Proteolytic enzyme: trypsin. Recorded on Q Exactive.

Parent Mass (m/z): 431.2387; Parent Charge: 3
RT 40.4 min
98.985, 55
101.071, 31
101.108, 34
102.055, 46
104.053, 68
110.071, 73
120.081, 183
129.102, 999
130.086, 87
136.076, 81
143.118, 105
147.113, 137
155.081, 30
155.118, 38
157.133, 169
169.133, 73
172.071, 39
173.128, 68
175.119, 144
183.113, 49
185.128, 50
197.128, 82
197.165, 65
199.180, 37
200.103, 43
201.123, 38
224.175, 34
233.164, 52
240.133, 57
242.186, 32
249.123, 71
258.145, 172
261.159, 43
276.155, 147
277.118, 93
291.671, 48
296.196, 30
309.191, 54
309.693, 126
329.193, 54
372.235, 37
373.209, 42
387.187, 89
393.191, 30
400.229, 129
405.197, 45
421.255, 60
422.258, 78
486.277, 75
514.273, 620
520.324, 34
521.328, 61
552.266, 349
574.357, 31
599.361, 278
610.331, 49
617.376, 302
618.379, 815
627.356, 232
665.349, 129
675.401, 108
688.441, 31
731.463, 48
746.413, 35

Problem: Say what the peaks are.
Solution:
101.108: Imm-K
102.055: Imm-E
120.081: Imm-F
129.102: y1-H2O
130.086: y1-NH3
147.113: y1
258.145: y2-H2O
276.155: y2
329.193: b3
372.235: a4
387.187: y3-H2O
400.229: b4
405.197: y3
486.277: a5
514.273: b5
552.266: y4
599.361: a6
610.331: b6-NH3
627.356: b6
665.349: y5

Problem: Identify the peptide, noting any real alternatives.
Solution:
* RATANIIFEEK [high, 99%]

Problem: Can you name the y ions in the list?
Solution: y1, y2, y3, y4 and y5.